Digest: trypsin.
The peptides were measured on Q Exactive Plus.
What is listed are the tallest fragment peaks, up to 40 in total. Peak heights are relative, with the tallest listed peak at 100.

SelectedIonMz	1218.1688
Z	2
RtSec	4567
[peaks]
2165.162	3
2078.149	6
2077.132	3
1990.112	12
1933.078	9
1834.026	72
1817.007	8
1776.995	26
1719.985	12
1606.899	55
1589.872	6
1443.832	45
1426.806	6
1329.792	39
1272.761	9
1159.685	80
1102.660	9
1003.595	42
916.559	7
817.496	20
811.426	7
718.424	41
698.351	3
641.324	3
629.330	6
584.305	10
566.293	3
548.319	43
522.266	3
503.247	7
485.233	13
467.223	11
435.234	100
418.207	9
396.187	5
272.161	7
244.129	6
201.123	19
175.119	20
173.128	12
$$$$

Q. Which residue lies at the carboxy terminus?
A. Arginine, symbol R.

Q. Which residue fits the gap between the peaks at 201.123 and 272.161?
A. Measured gap 71.038 versus residue mass 71.037: a match to alanine (A).

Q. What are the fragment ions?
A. {"175.12": "y1", "435.23": "y3", "548.32": "y4", "718.42": "y6", "817.50": "y7", "916.56": "y8", "1003.60": "y9", "1102.66": "y10", "1159.69": "y11", "1272.76": "y12", "1329.79": "y13", "1443.83": "y14", "1606.90": "y15", "1719.99": "y16", "1777.00": "y17", "1834.03": "y18", "1933.08": "y19", "1990.11": "y20", "2077.13": "y21", "201.12": "b2", "272.16": "b3", "503.25": "b6", "418.21": "y3-NH3", "1426.81": "y14-NH3", "1589.87": "y15-NH3", "1817.01": "y18-NH3", "485.23": "b6-H2O", "584.31": "b7-H2O", "641.32": "b8-H2O", "698.35": "b9-H2O", "811.43": "b10-H2O", "173.13": "a2", "244.13": "internal SGV", "2078.15": "y21 13C"}

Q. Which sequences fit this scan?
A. TVASSGVGGLYNGIGVSVVGIIPYR
Probability correct: 0.99

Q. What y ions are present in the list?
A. y1, y3, y4, y6, y7, y8, y9, y10, y11, y12, y13, y14, y15, y16, y17, y18, y19, y20 and y21.

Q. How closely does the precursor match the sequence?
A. m/z calculated: 1218.1683. Resulting error: +0.4 ppm.

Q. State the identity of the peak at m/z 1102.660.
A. The ion y10 accounts for m/z 1102.660: the last 10 residues (VSVVGIIPYR), charge 1+.

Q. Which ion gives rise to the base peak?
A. The peak at m/z 435.234 is assigned to y3, which represents the last 3 residues (PYR), charge 1+.